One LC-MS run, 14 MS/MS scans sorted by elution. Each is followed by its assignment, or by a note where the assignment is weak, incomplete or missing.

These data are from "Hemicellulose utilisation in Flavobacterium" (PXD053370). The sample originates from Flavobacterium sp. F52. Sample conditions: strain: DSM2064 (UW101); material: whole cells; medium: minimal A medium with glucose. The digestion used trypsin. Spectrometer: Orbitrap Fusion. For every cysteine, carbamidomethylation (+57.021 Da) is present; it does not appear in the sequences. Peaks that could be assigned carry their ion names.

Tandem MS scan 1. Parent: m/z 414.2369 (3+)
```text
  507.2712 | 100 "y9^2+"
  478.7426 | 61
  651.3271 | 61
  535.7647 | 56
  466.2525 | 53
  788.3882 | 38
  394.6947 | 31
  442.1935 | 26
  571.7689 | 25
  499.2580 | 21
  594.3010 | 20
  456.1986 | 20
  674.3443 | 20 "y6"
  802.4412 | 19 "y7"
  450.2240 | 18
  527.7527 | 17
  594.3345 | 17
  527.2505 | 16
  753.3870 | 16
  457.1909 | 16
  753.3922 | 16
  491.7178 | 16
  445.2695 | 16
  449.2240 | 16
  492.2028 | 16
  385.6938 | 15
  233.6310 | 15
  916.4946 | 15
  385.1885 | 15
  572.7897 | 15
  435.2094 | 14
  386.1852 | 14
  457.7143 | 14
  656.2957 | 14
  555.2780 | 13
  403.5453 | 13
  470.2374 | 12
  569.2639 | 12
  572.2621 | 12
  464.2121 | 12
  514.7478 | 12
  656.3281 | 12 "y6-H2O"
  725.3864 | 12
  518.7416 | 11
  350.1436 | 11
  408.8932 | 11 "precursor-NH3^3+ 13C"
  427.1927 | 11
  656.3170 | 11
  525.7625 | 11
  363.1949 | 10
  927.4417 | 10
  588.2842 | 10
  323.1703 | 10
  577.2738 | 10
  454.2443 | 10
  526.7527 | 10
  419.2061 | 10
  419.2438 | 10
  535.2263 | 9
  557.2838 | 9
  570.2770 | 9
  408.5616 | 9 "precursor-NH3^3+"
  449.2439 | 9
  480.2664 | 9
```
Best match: KVPNKNDALNK (confident)
Monoisotopic mass: 1239.6935 Da | Backbone bonds with an ion: 3 of 10

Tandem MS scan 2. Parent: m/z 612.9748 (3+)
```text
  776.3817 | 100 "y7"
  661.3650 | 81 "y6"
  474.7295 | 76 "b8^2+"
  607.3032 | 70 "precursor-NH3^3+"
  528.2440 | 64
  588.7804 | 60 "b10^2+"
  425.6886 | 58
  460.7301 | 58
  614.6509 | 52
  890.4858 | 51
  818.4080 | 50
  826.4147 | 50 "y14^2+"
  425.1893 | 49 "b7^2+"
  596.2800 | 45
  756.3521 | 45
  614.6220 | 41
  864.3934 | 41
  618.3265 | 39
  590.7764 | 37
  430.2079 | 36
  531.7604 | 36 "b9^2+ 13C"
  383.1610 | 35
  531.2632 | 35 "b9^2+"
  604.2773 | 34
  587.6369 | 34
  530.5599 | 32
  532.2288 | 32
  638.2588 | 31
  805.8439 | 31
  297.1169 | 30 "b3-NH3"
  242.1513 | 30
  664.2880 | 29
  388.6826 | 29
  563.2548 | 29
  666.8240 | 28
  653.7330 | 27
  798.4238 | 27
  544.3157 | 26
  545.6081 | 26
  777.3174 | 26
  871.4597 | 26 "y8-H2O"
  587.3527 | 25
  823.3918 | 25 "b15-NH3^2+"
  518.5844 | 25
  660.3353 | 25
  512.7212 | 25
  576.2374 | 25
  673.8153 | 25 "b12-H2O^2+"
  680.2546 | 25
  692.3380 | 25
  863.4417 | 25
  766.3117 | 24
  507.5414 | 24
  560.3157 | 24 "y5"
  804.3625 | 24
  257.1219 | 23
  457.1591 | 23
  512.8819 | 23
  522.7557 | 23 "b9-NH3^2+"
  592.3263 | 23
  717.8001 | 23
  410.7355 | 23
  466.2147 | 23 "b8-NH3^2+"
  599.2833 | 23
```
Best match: NAQHFHNVLDTSVQAR (probable)
Monoisotopic mass: 1835.9027 Da | Backbone bonds with an ion: 6 of 15

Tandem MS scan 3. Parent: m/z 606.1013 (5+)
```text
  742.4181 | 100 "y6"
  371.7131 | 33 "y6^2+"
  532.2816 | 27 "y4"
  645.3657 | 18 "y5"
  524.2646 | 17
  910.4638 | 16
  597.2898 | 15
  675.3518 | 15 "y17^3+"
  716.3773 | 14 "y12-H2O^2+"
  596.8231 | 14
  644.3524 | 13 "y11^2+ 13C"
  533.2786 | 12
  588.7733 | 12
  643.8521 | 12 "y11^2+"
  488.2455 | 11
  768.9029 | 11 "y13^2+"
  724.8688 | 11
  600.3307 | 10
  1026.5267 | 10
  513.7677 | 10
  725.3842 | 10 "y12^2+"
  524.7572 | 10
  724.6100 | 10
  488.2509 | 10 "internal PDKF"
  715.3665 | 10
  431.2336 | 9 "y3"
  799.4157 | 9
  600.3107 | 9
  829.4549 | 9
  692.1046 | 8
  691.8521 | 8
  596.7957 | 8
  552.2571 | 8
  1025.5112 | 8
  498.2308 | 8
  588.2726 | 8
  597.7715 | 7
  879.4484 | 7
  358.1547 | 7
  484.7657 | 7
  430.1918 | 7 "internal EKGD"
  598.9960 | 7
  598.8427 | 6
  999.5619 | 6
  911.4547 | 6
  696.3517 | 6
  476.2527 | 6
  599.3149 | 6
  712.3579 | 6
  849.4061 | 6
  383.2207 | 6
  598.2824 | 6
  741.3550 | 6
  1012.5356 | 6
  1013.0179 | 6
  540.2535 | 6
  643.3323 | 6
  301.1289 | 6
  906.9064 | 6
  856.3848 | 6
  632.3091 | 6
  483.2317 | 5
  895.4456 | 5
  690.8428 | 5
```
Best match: MNEEKGDAKPDKFSYSDLTKPLTQQR (probable)
Monoisotopic mass: 3025.4815 Da | Backbone bonds with an ion: 8 of 25

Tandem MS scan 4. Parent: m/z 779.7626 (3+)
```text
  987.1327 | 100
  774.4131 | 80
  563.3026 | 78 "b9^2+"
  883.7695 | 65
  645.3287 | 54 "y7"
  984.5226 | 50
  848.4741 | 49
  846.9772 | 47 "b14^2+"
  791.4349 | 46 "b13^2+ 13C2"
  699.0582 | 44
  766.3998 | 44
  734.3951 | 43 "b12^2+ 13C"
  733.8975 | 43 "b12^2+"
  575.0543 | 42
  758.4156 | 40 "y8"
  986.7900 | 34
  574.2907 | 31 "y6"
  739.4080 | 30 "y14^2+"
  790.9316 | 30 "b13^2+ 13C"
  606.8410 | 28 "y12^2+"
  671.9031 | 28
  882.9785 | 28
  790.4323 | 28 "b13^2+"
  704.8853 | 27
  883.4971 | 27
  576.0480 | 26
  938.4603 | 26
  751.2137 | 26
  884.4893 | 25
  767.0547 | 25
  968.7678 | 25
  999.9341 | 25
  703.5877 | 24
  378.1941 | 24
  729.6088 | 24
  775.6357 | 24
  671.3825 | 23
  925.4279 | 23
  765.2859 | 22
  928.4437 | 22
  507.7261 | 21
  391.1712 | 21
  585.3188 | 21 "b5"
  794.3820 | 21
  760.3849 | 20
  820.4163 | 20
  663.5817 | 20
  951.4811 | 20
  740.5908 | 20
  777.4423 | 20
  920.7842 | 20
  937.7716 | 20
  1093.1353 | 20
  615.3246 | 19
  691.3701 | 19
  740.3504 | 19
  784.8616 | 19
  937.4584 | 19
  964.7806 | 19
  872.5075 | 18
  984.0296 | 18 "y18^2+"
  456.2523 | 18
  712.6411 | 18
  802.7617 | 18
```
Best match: IEKDVFQHKPMLLLATSPGGR (probable)
Monoisotopic mass: 2336.2675 Da | Backbone bonds with an ion: 8 of 20

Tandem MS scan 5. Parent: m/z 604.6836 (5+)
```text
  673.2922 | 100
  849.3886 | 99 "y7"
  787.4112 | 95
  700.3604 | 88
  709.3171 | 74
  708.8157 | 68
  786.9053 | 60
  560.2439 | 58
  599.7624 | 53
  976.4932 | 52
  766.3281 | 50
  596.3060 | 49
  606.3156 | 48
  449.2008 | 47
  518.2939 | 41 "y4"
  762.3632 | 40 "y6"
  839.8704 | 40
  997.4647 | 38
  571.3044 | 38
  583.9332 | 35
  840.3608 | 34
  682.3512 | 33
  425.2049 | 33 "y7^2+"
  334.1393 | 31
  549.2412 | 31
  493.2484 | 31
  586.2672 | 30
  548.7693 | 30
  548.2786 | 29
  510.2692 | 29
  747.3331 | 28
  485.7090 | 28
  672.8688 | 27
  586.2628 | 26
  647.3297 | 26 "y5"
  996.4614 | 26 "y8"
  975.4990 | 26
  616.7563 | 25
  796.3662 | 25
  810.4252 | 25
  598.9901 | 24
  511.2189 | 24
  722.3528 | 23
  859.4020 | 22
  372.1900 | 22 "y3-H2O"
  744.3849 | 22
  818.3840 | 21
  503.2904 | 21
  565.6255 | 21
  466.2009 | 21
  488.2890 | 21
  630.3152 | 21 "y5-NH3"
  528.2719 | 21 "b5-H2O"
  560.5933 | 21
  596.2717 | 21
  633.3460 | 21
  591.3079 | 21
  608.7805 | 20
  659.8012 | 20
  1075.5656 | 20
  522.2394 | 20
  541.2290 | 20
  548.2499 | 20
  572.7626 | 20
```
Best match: VDAFIDHHLQDSHDFVFFSDEKENK (possible)

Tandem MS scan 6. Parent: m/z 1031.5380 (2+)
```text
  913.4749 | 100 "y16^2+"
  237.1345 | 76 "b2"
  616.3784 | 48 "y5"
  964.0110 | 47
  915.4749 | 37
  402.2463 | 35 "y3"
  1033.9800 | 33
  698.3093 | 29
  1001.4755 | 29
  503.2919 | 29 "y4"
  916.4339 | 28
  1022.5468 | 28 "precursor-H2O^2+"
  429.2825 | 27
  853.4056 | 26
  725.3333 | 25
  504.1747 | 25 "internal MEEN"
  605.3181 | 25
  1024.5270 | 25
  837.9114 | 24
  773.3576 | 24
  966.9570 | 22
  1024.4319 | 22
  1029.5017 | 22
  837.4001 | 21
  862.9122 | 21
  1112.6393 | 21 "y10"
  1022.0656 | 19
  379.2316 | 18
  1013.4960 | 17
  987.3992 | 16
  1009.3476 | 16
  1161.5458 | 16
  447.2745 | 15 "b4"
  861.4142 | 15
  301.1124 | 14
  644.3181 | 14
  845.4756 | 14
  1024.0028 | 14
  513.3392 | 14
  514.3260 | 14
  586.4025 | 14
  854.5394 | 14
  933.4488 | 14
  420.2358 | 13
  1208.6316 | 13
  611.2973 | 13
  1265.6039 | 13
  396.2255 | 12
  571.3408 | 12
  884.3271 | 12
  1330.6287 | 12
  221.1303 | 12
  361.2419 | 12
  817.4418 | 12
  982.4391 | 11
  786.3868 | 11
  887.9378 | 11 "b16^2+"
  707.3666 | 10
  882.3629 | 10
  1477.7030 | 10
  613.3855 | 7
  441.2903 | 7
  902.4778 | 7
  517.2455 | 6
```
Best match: HVPLMEENPSQAILTNIR (probable)
Monoisotopic mass: 2061.0677 Da | Backbone bonds with an ion: 7 of 17

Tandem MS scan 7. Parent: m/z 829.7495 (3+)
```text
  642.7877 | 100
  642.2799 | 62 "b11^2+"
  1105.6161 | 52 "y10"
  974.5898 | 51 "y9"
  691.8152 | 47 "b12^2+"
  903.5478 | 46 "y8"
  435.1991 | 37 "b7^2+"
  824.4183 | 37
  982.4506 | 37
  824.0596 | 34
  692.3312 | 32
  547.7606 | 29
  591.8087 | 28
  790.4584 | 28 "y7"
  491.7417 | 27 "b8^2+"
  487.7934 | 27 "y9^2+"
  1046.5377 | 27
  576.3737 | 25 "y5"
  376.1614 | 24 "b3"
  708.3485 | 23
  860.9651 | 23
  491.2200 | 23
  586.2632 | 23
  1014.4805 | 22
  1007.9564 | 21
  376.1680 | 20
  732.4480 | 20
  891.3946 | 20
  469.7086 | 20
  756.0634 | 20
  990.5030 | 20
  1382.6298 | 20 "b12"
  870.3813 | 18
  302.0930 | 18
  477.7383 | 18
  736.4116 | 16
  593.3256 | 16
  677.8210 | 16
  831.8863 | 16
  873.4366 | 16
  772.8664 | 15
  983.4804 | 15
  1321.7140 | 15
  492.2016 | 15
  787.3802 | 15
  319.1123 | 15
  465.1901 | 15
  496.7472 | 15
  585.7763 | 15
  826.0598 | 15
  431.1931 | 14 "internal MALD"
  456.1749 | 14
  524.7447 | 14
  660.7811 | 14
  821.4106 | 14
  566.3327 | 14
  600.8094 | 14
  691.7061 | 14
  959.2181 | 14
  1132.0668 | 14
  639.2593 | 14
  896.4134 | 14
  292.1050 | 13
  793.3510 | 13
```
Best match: NNFEHNLIEGDVMALDVTSLKK (probable)
Monoisotopic mass: 2486.2475 Da | Backbone bonds with an ion: 9 of 21

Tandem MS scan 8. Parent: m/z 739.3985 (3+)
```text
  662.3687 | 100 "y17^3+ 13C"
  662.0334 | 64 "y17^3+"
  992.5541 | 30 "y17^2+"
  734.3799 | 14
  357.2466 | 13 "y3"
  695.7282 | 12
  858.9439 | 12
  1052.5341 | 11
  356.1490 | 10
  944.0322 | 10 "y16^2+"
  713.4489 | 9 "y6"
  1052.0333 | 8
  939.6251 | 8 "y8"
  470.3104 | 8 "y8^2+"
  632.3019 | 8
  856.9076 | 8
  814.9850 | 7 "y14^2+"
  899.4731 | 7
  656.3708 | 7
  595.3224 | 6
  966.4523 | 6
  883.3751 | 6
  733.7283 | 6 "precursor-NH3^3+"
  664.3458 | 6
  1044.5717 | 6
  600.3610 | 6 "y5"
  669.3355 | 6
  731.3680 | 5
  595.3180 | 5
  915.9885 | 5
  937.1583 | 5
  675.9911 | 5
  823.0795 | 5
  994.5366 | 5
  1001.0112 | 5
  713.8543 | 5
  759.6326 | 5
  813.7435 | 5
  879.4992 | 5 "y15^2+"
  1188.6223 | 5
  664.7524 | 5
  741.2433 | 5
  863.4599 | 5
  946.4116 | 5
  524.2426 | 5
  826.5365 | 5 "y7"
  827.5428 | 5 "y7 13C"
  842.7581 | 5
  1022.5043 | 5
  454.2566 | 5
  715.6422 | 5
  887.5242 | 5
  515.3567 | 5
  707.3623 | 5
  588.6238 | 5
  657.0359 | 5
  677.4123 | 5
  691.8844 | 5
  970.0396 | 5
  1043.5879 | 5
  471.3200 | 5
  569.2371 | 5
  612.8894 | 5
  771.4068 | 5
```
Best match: MTPEEYLEGQVLLIDKPLK (confident)
Monoisotopic mass: 2215.1810 Da | Backbone bonds with an ion: 9 of 18

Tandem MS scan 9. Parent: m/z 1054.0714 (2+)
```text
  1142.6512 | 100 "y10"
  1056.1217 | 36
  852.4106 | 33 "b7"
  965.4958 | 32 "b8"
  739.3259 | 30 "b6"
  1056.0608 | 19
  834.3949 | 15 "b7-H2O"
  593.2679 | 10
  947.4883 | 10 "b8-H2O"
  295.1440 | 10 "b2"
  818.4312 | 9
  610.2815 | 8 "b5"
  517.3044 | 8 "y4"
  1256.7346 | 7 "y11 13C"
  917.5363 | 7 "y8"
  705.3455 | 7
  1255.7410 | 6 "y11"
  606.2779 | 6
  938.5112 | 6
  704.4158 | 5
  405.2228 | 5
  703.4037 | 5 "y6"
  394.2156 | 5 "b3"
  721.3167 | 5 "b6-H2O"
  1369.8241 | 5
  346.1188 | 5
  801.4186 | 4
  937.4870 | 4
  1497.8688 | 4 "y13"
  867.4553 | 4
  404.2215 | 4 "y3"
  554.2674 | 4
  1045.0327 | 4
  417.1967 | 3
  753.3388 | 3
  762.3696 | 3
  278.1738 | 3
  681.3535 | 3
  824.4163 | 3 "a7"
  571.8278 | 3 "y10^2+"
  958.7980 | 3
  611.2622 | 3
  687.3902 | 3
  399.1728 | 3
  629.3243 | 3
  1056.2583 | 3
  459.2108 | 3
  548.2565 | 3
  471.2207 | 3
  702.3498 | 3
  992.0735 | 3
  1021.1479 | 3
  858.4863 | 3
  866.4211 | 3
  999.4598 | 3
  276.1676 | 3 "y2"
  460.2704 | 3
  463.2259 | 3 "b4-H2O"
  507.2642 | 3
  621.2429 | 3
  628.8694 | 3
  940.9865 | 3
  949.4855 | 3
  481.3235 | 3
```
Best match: FFVSEEILPQTLSVLQTR (confident)
Monoisotopic mass: 2106.1361 Da | Backbone bonds with an ion: 11 of 17

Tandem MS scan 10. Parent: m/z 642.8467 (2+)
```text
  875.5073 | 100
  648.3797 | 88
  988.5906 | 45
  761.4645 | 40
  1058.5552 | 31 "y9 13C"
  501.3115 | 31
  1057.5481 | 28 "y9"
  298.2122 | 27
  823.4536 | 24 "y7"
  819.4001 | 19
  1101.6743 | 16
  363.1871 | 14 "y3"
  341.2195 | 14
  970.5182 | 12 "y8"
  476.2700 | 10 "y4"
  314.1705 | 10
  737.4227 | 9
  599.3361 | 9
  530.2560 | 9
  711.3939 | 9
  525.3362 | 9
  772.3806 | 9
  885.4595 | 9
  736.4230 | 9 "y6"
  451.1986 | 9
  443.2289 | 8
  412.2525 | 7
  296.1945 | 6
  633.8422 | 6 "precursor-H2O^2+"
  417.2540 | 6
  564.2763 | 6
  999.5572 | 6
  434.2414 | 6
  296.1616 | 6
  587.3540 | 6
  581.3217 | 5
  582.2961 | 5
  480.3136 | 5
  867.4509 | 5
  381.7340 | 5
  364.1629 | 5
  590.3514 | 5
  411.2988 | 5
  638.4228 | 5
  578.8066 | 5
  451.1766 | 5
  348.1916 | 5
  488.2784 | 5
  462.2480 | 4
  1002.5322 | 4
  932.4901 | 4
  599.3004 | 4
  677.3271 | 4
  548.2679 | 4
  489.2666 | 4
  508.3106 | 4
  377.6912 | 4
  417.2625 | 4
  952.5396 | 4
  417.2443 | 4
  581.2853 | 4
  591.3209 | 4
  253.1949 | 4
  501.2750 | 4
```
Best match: NLSFSFLIDTK (probable)
Monoisotopic mass: 1283.6762 Da | Backbone bonds with an ion: 6 of 10
Probable co-eluting peptide: AILINIFGGIVR (2+), giving b3 298.2122, y5 501.3115, b5 525.3362, b6 638.4228, y6 648.3797, y7 761.4645, y8 875.5073, y9 988.5906, y10 1101.6743

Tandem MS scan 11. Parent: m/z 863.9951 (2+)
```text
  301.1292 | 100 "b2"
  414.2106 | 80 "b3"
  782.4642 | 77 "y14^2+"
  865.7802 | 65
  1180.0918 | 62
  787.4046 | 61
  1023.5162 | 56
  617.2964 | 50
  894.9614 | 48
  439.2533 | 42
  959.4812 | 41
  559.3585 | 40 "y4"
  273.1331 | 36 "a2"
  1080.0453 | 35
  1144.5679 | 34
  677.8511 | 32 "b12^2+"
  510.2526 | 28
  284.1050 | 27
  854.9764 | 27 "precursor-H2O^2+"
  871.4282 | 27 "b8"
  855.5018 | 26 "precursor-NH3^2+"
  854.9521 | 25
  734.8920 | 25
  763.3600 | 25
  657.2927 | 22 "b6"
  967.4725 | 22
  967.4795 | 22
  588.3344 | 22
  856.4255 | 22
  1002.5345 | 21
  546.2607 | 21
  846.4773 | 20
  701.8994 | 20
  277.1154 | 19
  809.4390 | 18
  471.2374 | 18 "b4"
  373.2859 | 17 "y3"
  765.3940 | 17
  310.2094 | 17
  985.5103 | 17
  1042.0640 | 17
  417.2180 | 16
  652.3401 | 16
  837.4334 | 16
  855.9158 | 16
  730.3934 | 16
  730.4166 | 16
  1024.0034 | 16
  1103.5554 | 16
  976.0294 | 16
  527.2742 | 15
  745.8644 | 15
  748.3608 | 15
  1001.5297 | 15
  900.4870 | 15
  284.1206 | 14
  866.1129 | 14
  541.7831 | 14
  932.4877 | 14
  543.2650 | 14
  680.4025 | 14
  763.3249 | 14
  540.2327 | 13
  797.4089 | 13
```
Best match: YHLGADTLLLAWILK (confident)
Monoisotopic mass: 1725.9818 Da | Backbone bonds with an ion: 8 of 14
Probable co-eluting peptide: EFVLVGGTNLNTSGTVTLGIAEGGQR (3+), giving b2 277.1154, y4 417.2180, y5 546.2607, b5 588.3344, y6 617.2964, y8 787.4046, y9 900.4870, y10 1001.5297

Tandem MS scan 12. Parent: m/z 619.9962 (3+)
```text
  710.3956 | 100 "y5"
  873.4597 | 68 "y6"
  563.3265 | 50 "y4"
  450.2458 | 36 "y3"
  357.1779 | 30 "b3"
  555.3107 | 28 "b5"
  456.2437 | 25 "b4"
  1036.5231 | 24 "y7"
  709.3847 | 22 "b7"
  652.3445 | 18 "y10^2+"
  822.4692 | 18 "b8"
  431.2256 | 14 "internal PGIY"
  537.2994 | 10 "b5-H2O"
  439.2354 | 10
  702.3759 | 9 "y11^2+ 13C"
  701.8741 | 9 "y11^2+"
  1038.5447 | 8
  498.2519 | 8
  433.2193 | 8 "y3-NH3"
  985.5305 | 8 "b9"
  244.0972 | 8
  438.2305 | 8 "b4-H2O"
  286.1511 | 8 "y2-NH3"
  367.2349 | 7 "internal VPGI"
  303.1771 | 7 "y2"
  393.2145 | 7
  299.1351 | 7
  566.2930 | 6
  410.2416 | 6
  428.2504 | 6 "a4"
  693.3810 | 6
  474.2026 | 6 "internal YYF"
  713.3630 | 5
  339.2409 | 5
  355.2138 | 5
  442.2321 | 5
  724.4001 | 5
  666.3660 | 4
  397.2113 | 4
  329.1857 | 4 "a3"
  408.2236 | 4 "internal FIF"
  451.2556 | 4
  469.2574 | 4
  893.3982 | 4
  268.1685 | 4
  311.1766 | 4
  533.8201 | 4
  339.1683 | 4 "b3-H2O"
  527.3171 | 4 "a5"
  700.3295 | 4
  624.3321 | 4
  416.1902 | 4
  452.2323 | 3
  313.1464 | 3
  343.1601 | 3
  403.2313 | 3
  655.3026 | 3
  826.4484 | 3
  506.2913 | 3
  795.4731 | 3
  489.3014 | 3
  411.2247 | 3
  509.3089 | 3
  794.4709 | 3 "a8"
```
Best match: ENIVVPGIYYFIFQR (probable)
Monoisotopic mass: 1856.9825 Da | Backbone bonds with an ion: 10 of 14

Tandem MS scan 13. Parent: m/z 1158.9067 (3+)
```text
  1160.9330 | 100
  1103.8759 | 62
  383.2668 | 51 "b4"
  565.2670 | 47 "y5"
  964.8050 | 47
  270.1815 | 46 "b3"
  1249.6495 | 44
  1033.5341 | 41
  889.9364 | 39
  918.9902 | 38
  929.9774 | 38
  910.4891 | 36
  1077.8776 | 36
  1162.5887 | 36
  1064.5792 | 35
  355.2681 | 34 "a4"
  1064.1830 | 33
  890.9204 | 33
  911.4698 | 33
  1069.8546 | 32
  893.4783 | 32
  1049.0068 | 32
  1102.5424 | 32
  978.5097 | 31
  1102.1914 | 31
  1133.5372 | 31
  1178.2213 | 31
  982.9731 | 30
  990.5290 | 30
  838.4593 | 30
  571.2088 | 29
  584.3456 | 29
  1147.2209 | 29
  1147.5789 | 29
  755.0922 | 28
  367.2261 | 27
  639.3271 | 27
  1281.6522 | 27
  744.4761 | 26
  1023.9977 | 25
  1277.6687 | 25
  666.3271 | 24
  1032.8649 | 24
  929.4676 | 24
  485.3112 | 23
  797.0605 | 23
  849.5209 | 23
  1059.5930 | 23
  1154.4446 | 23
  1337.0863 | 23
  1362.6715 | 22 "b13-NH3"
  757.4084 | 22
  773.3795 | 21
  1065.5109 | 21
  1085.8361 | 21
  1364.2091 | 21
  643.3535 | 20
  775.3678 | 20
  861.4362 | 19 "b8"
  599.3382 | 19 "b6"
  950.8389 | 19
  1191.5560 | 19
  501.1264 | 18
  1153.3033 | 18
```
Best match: VAVLTDFDGNFSIEMPANADKLVISYVGMETK (possible)

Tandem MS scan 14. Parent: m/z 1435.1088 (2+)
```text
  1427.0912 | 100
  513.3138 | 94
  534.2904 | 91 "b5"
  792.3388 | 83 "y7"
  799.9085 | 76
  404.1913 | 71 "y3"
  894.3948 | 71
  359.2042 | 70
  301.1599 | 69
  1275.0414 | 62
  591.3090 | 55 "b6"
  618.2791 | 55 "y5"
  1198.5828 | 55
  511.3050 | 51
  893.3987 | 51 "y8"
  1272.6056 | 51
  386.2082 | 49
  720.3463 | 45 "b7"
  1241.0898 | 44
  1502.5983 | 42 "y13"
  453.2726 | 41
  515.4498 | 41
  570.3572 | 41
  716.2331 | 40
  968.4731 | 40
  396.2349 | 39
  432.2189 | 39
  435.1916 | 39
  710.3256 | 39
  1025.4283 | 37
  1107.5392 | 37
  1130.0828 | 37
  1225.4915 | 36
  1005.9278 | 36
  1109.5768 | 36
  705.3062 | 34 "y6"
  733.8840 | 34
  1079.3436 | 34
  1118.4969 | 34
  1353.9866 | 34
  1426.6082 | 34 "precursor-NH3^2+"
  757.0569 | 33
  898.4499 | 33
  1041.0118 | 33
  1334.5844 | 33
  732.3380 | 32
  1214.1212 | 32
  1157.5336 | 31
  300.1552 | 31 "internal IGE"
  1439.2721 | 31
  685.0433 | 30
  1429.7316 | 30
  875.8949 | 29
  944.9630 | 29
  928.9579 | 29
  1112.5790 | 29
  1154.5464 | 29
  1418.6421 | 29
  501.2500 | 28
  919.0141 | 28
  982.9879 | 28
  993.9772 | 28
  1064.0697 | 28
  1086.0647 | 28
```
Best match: SYAVIGETMSDNVFDSEMTSSDVDNR (probable)
Monoisotopic mass: 2868.2066 Da | Backbone bonds with an ion: 9 of 25